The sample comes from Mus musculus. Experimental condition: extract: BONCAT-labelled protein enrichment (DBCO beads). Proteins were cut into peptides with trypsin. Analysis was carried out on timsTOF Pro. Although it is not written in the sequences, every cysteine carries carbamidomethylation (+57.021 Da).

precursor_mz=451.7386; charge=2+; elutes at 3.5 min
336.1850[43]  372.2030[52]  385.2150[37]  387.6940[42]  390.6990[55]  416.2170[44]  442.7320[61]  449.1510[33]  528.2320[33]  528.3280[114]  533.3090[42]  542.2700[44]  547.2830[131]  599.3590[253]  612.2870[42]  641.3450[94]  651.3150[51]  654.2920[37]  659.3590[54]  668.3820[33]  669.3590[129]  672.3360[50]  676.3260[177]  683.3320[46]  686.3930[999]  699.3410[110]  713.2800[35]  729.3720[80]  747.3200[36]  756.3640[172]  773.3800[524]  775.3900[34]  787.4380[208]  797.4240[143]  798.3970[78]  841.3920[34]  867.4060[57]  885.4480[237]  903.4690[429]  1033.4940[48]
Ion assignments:
528.3280  y5
599.3590  y6
686.3930  y7
787.4380  y8
699.3410  b7
756.3640  b8
668.3820  y7-H2O
669.3590  y7-NH3
385.2150  y8-H2O 2+
442.7320  precursor-H2O 2+
Proposed peptide: DTSARPAGK - 99%
Chemical formula: C36H63N13O14
Intensity explained: 43%
Source protein: Alpha-tubulin N-acetyltransferase 1 (Atat1, Q8K341)
Protein positions: 82-90
Protein's organism: Mus musculus
Measured neutral mass: 901.463 Da
Order not shown by the fragments: R5-A7